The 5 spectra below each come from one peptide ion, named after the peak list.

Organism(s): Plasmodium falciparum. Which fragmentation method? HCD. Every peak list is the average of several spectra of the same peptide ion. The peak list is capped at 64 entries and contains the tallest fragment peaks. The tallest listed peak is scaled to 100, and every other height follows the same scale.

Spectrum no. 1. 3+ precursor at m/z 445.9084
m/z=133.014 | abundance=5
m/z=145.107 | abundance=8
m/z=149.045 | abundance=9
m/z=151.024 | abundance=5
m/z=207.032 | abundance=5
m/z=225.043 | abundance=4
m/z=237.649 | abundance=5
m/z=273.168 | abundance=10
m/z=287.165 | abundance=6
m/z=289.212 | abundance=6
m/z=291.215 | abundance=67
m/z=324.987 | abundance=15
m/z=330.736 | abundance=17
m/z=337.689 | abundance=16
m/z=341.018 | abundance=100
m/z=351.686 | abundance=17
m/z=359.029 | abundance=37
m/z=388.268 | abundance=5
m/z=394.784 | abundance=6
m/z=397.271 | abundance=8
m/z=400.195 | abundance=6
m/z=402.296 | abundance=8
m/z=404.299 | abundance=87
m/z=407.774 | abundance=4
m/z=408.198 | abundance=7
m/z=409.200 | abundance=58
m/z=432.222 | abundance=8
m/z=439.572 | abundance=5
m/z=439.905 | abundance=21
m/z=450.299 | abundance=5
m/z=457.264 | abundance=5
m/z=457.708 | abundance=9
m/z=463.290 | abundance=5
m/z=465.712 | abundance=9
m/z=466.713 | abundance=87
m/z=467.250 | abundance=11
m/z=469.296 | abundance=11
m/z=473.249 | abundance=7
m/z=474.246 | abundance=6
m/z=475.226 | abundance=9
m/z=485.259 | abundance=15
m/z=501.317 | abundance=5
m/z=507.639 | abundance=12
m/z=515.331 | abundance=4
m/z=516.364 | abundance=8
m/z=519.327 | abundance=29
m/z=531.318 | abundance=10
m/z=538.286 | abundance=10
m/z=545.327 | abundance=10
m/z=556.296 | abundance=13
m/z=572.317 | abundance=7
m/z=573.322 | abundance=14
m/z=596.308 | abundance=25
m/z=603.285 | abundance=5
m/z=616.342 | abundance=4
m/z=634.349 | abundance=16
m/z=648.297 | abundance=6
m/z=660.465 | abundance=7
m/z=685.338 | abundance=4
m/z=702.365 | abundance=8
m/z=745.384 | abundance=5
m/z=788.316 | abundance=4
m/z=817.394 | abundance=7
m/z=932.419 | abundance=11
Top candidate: [iTRAQ4plex]-GRGSAEDDLK[iTRAQ4plex] [0.99]
Elemental formula: C49[13C]6H94N16[15N]2O20 | Calculated monoisotopic mass: 1334.7034 Da
Fragment annotation: y1 +K[iTRAQ4plex] (291.215); y2 +L (404.299); y3 +D (519.327); y4 +D (634.349); b5 (573.322); b5^2 (287.165); b6 +E (702.365); b6^2 (351.686); b7 +D (817.394); b7^2 (409.200); b8 +D (932.419); b8^2 (466.713); y3-H2O (501.317); y4-H2O (616.342); y5-H2O (745.384); b4-NH3 (485.259); b5-NH3 (556.296); b6-NH3 (685.338); b7-H2O^2 (400.195); b8-H2O^2 (457.708); a5 (545.327); precursor-H2O^3 (439.905); tag ion (145.107)

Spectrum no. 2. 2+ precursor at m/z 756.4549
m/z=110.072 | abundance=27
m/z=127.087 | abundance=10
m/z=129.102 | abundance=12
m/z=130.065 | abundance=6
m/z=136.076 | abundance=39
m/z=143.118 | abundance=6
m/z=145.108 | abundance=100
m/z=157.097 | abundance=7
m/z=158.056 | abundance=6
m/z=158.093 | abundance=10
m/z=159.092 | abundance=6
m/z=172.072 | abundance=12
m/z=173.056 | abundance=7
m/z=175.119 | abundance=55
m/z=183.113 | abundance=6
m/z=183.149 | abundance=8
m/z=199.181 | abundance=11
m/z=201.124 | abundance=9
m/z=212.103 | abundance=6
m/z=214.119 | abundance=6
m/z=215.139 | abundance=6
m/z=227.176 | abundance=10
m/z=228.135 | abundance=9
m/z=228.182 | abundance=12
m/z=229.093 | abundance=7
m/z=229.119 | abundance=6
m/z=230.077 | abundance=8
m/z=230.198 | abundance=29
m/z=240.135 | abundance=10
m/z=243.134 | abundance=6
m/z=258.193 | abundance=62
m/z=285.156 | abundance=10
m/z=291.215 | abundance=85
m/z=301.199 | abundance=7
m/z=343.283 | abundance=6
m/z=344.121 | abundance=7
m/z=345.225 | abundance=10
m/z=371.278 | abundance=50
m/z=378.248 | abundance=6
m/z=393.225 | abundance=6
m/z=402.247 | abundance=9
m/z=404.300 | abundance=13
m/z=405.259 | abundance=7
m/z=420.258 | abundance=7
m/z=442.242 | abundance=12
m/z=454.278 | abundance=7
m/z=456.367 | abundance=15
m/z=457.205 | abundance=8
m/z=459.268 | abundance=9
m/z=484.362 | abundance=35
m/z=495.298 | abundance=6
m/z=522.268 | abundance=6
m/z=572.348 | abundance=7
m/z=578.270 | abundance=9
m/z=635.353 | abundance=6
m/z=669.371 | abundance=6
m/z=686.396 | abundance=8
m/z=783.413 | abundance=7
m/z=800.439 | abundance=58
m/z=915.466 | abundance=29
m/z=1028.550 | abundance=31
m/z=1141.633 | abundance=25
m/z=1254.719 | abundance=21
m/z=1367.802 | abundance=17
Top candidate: [iTRAQ4plex]-LLLIDNNLNGIR [0.99]
Elemental formula: C64[13C]3H118N19[15N]O19 | Calculated monoisotopic mass: 1510.8953 Da
Fragment annotation: y1 +R (175.119); y3 +GI (345.225); y4 +N (459.268); y5 +L (572.348); y6 +N (686.396); y7 +N (800.439); y8 +D (915.466); y9 +I (1028.550); y10 +L (1141.633); y11 +L (1254.719); b1 +[iTRAQ4plex]-L (258.193); b2 +L (371.278); b3 +L (484.362); y1-NH3 (158.093); y4-NH3 (442.242); y6-NH3 (669.371); y7-NH3 (783.413); a1 (230.198); a2 (343.283); a3 (456.367); internal NG (172.072); internal LL-CO (199.181); internal ID-CO (201.124); internal LL (227.176); internal NL (228.135); internal NN (229.093); internal ID (229.119); internal DN (230.077); internal LNG (285.156); internal DNN (344.121); internal IDNN (457.205); tag ion (145.108)

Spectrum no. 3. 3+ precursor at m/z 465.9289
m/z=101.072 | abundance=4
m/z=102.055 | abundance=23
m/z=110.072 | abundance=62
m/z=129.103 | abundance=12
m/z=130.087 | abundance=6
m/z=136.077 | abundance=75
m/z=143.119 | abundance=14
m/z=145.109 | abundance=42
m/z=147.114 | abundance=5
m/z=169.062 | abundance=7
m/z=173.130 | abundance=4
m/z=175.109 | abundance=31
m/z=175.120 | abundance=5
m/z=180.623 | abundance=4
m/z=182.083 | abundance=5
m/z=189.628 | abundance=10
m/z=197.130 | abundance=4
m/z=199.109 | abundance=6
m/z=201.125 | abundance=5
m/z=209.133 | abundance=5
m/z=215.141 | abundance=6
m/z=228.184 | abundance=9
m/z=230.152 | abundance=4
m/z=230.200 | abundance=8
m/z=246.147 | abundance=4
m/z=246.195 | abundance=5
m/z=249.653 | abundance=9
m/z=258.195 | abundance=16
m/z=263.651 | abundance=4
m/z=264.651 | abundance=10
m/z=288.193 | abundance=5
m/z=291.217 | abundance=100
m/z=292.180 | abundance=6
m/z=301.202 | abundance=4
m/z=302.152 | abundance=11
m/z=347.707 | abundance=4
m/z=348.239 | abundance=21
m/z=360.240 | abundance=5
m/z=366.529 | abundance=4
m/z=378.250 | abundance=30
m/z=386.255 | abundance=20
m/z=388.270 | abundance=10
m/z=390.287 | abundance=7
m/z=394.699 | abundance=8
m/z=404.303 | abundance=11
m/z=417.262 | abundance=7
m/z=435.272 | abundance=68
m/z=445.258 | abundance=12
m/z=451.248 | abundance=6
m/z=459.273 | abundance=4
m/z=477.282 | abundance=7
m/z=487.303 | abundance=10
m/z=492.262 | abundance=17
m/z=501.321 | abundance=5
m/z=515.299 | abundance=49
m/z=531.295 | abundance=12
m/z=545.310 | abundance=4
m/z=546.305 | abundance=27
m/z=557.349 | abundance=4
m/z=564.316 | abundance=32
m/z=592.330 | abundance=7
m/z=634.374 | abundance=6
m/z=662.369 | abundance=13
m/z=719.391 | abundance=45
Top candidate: [iTRAQ4plex]-LQEFGIEGSK[iTRAQ4plex] [0.99]
Elemental formula: C57[13C]6H102N14[15N]2O19 | Calculated monoisotopic mass: 1394.7649 Da
Fragment annotation: y1 +K[iTRAQ4plex] (291.217); y2 +S (378.250); y2^2 (189.628); y3 +G (435.272); y4 +E (564.316); b1 +[iTRAQ4plex]-L (258.195); b2 +Q (386.255); b3 +E (515.299); b4 +F (662.369); b5 +G (719.391); y2-H2O (360.240); y2-H2O^2 (180.623); y3-H2O (417.262); y3-H2O^2 (209.133); y4-H2O (546.305); a1 (230.200); a3 (487.303); a4 (634.374); Q immonium (101.072); E immonium (102.055); tag ion (145.109)

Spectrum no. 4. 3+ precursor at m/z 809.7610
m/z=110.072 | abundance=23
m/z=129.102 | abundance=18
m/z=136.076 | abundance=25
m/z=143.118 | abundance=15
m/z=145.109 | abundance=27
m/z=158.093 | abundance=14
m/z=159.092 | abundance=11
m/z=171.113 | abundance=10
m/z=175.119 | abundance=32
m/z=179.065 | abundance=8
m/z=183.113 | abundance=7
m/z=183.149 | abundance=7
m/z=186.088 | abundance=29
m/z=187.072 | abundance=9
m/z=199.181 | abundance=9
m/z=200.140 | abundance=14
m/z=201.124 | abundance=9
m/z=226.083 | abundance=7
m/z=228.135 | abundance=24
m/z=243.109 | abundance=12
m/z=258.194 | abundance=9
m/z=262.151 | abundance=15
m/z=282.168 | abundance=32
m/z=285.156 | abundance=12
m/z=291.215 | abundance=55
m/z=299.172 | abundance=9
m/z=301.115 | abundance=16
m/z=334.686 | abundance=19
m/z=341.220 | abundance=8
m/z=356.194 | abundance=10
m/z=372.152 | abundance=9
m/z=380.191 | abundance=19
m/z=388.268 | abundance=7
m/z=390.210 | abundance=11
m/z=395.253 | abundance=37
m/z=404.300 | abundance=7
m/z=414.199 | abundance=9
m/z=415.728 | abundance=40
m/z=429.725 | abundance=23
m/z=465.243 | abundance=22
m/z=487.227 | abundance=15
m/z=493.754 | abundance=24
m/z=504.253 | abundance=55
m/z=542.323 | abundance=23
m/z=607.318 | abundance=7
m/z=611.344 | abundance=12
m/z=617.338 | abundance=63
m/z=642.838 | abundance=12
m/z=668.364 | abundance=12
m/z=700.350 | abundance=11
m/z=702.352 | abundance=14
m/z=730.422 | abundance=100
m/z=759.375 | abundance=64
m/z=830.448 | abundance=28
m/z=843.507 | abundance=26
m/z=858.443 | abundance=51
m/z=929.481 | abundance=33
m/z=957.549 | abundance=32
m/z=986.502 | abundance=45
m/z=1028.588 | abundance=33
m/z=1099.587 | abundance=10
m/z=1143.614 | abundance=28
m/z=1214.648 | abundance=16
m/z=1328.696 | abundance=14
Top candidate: [iTRAQ4plex]-HIFC[Carbamidomethyl]GVAGLNADANILINQSR [0.99]
Elemental formula: C102[13C]3H171N32[15N]O31S | Calculated monoisotopic mass: 2426.2610 Da
Fragment annotation: y1 +R (175.119); y2 +S (262.151); y3 +Q (390.210); y4 +N (504.253); y5 +I (617.338); y6 +L (730.422); y7 +I (843.507); y8 +N (957.549); y9 +A (1028.588); y10 +D (1143.614); y11 +A (1214.648); y12 +N (1328.696); b1 +[iTRAQ4plex]-H (282.168); b2 +I (395.253); b3 +F (542.323); b4 +C[Carbamidomethyl] (702.352); b5 +G (759.375); b5^2 (380.191); b6 +V (858.443); b6^2 (429.725); b7 +A (929.481); b7^2 (465.243); b8 +G (986.502); b8^2 (493.754); b9 +L (1099.587); b10^2 +N (607.318); b11^2 +A (642.838); b12^2 +D (700.350); y1-NH3 (158.093); y4-NH3 (487.227); a6 (830.448); internal VA-CO (143.118); internal VA (171.113); internal NA (186.088); internal AD (187.072); internal LN-CO (200.140); internal LN (228.135); internal NQ (243.109); internal GLN (285.156); internal LNA (299.172); internal NAD (301.115); internal NIL (341.220); internal INQ (356.194); internal NADA (372.152); internal LNAD (414.199); H immonium (110.072); tag ion (145.109)

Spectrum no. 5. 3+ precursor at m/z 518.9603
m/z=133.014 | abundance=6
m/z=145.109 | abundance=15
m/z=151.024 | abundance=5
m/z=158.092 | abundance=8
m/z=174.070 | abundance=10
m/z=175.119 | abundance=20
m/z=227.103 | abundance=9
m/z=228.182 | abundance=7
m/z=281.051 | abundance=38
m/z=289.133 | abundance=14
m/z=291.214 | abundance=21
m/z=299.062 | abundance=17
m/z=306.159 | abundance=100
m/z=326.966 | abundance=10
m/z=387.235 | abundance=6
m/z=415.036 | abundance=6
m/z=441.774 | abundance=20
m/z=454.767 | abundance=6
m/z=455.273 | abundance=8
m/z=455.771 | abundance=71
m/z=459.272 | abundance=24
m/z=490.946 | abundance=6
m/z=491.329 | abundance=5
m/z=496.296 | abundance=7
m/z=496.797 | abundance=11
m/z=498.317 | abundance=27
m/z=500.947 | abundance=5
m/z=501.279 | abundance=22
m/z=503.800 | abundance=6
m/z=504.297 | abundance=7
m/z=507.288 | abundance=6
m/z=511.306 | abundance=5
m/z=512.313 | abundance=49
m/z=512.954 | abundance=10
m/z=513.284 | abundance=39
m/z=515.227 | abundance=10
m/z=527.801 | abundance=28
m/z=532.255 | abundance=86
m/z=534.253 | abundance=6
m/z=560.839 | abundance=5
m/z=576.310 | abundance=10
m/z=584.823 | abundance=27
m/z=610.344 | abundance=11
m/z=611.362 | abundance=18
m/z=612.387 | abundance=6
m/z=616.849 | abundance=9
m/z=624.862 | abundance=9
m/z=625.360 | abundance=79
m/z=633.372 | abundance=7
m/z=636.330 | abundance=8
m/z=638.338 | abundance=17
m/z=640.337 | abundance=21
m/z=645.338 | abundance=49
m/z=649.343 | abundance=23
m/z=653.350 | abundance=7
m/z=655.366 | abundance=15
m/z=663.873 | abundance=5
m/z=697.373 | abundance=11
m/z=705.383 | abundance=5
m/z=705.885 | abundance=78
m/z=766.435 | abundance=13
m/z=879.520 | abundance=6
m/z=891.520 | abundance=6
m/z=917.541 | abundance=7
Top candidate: [iTRAQ4plex]-LENHK[iTRAQ4plex]LPEMR [0.99]
Elemental formula: C62[13C]6H115N19[15N]2O18S | Calculated monoisotopic mass: 1553.8592 Da
Fragment annotation: y1 +R (175.119); y2 +M (306.159); y4 +PE (532.255); y5 +L (645.338); y6 +K[iTRAQ4plex] (917.541); y6^2 (459.272); y7^2 +H (527.801); y8^2 +N (584.823); y9^2 +E (649.343); b2 +[iTRAQ4plex]-LE (387.235); b3 +N (501.279); b4 +H (638.338); b5^2 +K[iTRAQ4plex] (455.771); b6^2 +L (512.313); b7^2 +P (560.839); b8^2 +E (625.360); y1-NH3 (158.092); y2-NH3 (289.133); y4-NH3 (515.227); y8-NH3^2 (576.310); y9-H2O^2 (640.337); b6-NH3^2 (503.800); b8-NH3^2 (616.849); a4 (610.344); precursor-H2O^3 (512.954); precursor-NH3^3 (513.284); internal PE (227.103); internal K[iTRAQ4plex]LPE (612.387); internal ENHK[iTRAQ4plex] (653.350); tag ion (145.109); b6-NH3^2 M+1 (504.297)